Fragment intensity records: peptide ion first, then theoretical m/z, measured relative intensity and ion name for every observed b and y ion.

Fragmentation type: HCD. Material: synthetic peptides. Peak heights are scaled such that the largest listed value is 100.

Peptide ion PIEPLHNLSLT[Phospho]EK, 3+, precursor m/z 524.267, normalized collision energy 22
680.83: 100 "y11²⁺"
211.14: 68 "b2"
401.22: 54 "b7²⁺"
344.19: 50 "b6²⁺"
737.37: 50 "y12²⁺"
616.31: 47 "y10²⁺"
457.76: 41 "b8²⁺"
340.19: 37 "b3"
884.41: 37 "y7"
276.16: 29 "y2"
657.29: 26 "y5"
147.11: 22 "y1"
770.37: 20 "y6"
511.24: 18 "y8²⁺"
550.32: 14 "b5"
501.27: 10 "b9²⁺"

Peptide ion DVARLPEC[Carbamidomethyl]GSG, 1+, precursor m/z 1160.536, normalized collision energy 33
606.22: 100 "y6"
1045.51: 99 "y10"
442.24: 61 "b4"
781.42: 34 "b7"
555.32: 33 "b5"
719.30: 27 "y7"
380.12: 21 "y4"
215.10: 18 "b2"
875.40: 10 "y8"
946.44: 10 "y9"
286.14: 9 "b3"

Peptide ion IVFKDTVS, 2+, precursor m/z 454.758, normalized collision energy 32
696.36: 100 "y6"
213.16: 85 "b2"
106.05: 78 "y1"
704.40: 56 "b6"
549.29: 35 "y5"
795.42: 23 "y7"
603.35: 14 "b5"
205.12: 10 "y2"
360.23: 7 "b3"
803.47: 6 "b7"
488.32: 4 "b4"
352.70: 3 "b6²⁺"
421.19: 3 "y4"

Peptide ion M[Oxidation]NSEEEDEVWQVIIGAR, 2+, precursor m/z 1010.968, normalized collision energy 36
942.55: 100 "y8"
262.09: 86 "b2"
303.18: 78 "y3"
529.35: 75 "y5"
416.26: 70 "y4"
756.47: 49 "y7"
175.12: 46 "y1"
628.41: 41 "y6"
1041.62: 40 "y9"
1170.66: 36 "y10"
1285.69: 34 "y11"
349.12: 28 "b3"
1414.73: 26 "y12"
1543.78: 23 "y13"
1672.82: 10 "y14"
246.16: 8 "y2"
478.16: 8 "b4"
1759.85: 8 "y15"
607.20: 6 "b5"
851.27: 4 "b7"
736.25: 3 "b6"
980.31: 3 "b8"
1079.38: 2 "b9"

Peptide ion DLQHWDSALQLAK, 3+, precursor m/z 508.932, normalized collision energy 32
572.38: 100 "y5"
459.29: 65 "y4"
331.23: 59 "y3"
218.15: 50 "y2"
730.45: 44 "y7"
147.11: 38 "y1"
643.41: 38 "y6"
1031.55: 35 "y9"
229.12: 32 "b2"
584.81: 32 "y10²⁺"
845.47: 26 "y8"
795.34: 24 "b6"
882.37: 21 "b7"
953.41: 21 "b8"
494.24: 18 "b4"
680.32: 15 "b5"
286.69: 12 "y5²⁺"
357.18: 6 "b3"
398.17: 6 "b6²⁺"
441.69: 6 "b7²⁺"
648.84: 6 "y11²⁺"
340.66: 3 "b5²⁺"
477.21: 3 "b8²⁺"
1066.50: 3 "b9"

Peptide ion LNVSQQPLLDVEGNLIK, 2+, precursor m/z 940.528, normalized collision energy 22
1210.70: 100 "y11"
670.35: 82 "b6"
228.13: 31 "b2"
327.20: 23 "b3"
542.29: 23 "b5"
887.48: 23 "y8"
1338.76: 18 "y12"
826.96: 15 "y15²⁺"
544.35: 13 "y5"
673.39: 13 "y6"
414.23: 10 "b4"
772.46: 10 "y7"
777.43: 10 "y14²⁺"
993.57: 10 "b9"
1000.57: 10 "y9"
1553.85: 10 "y14"
147.11: 8 "y1"
260.20: 8 "y2"
373.28: 5 "y3"
733.91: 5 "y13²⁺"
880.49: 5 "b8"
1466.82: 5 "y13"
669.89: 3 "y12²⁺"
1108.60: 3 "b10"
1113.65: 3 "y10"
1207.67: 3 "b11"

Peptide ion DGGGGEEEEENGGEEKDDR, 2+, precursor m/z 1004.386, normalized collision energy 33
290.15: 100 "y2"
946.87: 85 "y18²⁺"
1019.44: 72 "y9"
905.40: 59 "y8"
1277.52: 52 "y11"
1148.48: 48 "y10"
405.17: 42 "y3"
175.12: 37 "y1"
662.31: 36 "y5"
533.27: 28 "y4"
848.37: 24 "y7"
889.85: 22 "y16²⁺"
1406.57: 20 "y12"
731.25: 19 "b8"
768.31: 19 "y13²⁺"
918.36: 19 "y17²⁺"
473.16: 17 "b6"
602.21: 17 "b7"
861.34: 17 "y15²⁺"
791.35: 9 "y6"
230.08: 8 "b3"
344.12: 6 "b5"

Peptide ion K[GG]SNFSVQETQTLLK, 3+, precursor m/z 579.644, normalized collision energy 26
832.48: 100 "y7"
678.32: 86 "b5"
960.54: 76 "y8"
703.43: 62 "y6"
777.39: 58 "b6"
591.29: 31 "b4"
480.77: 23 "y8²⁺"
474.33: 19 "y4"
147.11: 18 "y1"
602.39: 18 "y5"
260.20: 16 "y2"
339.66: 15 "b5²⁺"
905.45: 13 "b7"
444.22: 11 "b3"
352.22: 8 "y6²⁺"
517.75: 8 "b8²⁺"
373.28: 7 "y3"
530.31: 7 "y9²⁺"
389.20: 6 "b6²⁺"
453.23: 6 "b7²⁺"
1059.60: 6 "y9"
682.83: 4 "b11²⁺"
330.18: 3 "b2"
1034.49: 3 "b8"
416.74: 2 "y7²⁺"
739.37: 2 "b12²⁺"
296.15: 1 "b4²⁺"

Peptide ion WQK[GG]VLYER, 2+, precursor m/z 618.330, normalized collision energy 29
921.52: 100 "y6"
679.38: 59 "y5"
580.31: 53 "y4"
467.22: 36 "y3"
175.12: 25 "y1"
1049.57: 22 "y7"
315.15: 20 "b2"
557.28: 17 "b3"
304.16: 14 "y2"
656.35: 8 "b4"
461.26: 5 "y6²⁺"
525.29: 5 "y7²⁺"
769.44: 5 "b5"

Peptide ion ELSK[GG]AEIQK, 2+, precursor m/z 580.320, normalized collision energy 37
588.34: 100 "y5"
917.51: 53 "y7"
147.11: 47 "y1"
388.26: 34 "y3"
275.17: 33 "y2"
517.30: 29 "y4"
643.34: 23 "b5"
243.13: 17 "b2"
830.47: 16 "y6"
459.26: 12 "y7²⁺"
415.74: 6 "y6²⁺"
772.38: 5 "b6"
572.30: 3 "b4"
885.47: 3 "b7"
515.80: 2 "y8²⁺"

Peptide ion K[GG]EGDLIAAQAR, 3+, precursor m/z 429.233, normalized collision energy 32
516.29: 100 "y5"
657.32: 43 "b5"
445.25: 35 "y4"
374.21: 16 "y3"
544.24: 14 "b4"
175.12: 7 "y1"
246.16: 6 "y2"
372.19: 6 "b2"
770.40: 6 "b6"
429.21: 2 "b3"
223.13: 1 "y4²⁺"

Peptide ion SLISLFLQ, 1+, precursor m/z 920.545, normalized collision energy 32
401.24: 100 "b4"
260.16: 60 "y2"
147.08: 54 "y1"
514.32: 52 "b5"
520.31: 36 "y4"
661.39: 23 "b6"
314.21: 17 "b3"
407.23: 14 "y3"
201.12: 11 "b2"

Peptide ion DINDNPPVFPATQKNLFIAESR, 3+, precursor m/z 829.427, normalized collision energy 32
958.03: 100 "y17²⁺"
1474.80: 57 "y13"
737.90: 41 "y13²⁺"
811.44: 40 "y14²⁺"
909.50: 39 "y16²⁺"
949.51: 34 "y8"
722.38: 21 "y6"
229.12: 18 "b2"
262.15: 15 "y2"
1621.87: 13 "y14"
458.19: 12 "b4"
1077.61: 12 "y9"
575.31: 11 "y5"
835.47: 11 "y7"
343.16: 10 "b3"
462.23: 9 "y4"
1205.66: 8 "y10"
1306.71: 8 "y11"
1377.75: 8 "y12"
1817.99: 7 "y16"
1015.05: 6 "y18²⁺"
175.12: 5 "y1"
572.23: 4 "b5"
653.86: 4 "y11²⁺"

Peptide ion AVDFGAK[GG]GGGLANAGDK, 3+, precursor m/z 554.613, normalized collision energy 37
859.43: 100 "y10"
171.11: 36 "b2"
575.28: 36 "y6"
860.43: 31 "b8"
390.20: 30 "y4"
504.24: 27 "y5"
802.41: 24 "y9"
319.16: 23 "y3"
286.14: 21 "b3"
551.29: 14 "y11²⁺"
745.38: 14 "y8"
147.11: 9 "y1"
262.14: 8 "y2"
803.40: 8 "b7"
1101.56: 8 "y11"
688.36: 7 "y7"
586.80: 3 "y12²⁺"
1229.62: 3 "y13"
1172.60: 2 "y12"
917.45: 1 "b9"